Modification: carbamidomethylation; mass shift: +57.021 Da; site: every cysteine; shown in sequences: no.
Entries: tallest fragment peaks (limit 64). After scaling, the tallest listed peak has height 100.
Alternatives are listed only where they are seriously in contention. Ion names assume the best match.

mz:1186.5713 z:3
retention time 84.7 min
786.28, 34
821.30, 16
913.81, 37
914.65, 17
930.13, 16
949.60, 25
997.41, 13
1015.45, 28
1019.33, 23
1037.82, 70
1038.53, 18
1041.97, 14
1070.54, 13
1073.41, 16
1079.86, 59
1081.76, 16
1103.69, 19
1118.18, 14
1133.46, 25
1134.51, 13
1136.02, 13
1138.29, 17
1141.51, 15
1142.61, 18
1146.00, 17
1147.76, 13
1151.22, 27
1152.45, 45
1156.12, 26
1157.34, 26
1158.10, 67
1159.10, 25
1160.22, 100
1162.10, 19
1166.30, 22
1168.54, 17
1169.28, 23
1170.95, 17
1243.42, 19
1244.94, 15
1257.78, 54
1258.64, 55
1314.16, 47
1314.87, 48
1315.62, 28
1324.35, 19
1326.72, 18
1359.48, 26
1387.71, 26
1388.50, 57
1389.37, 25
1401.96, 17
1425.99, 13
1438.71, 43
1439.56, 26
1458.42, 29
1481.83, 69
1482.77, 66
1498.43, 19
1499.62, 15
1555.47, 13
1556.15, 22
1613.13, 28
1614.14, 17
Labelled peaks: 913.81 = y17(2+) | 949.60 = y18(2+) or b18-H2O(2+) | 1015.45 = y19(2+) or a9 | 1079.86 = y20(2+) | 1243.42 = b11 | 1257.78 = y24(2+) | 1258.64 = y11 | 1314.16 = y25(2+) | 1387.71 = y26(2+) | 1438.71 = y27(2+) | 1481.83 = y28(2+) | 1555.47 = y29(2+) | 1613.13 = y30(2+)
Shortlist:
1. FGQDFSTFLEAGVEMAGQAPSQEDRAQVVSNLK as its M+1 isotope 0.30

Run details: The digest was prepared with trypsin. The experiment used CID for fragmentation. Fragment m/z values are accurate only to about 0.5.